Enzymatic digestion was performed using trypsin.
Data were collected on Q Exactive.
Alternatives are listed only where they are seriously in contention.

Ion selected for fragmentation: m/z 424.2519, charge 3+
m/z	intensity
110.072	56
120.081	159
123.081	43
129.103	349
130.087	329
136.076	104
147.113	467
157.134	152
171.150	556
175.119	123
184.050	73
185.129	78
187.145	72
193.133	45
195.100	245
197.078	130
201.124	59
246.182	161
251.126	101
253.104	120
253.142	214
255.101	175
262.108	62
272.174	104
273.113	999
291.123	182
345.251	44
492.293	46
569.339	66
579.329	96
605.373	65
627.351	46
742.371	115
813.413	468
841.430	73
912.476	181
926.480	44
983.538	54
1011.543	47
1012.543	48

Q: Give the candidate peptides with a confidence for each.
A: LADRLLEDVVK, 0.99

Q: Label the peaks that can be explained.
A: 147.113 (y1+) | 246.182 (y2+) | 345.251 (y3+) | 579.329 (y10++) | 185.129 (b2+) | 569.339 (b5+) | 926.480 (b8+) | 129.103 (y1-H2O+) | 130.087 (y1-NH3+) | 157.134 (a2+)